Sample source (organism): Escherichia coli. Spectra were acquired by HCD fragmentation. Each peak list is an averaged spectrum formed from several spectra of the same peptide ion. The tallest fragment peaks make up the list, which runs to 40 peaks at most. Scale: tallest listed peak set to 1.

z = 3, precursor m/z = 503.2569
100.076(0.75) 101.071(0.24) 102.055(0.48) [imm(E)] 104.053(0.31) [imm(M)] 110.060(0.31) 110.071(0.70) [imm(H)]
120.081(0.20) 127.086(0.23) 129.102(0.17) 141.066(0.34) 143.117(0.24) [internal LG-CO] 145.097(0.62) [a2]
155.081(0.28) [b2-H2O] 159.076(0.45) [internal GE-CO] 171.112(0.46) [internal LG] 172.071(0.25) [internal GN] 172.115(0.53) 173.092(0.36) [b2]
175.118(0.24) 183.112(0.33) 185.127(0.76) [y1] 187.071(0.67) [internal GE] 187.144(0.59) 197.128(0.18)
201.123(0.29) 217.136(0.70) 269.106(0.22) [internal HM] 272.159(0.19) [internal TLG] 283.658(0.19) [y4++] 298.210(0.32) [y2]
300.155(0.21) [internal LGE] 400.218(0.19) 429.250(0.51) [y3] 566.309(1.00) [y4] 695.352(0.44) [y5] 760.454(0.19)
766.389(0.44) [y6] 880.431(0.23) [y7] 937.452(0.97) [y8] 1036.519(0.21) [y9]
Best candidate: ATLGEVGNAEHMLR(+10)
Probability correct: 0.99
Modifications: a heavy SILAC label on R14 | Chemical formula: C56[13C]6H104N16[15N]4O21S | Intensity explained: 66% | Backbone bonds with an ion: 10 of 13 | Protein match: Large ribosomal subunit protein uL2 (rplB, P60422) | Taxon: Escherichia coli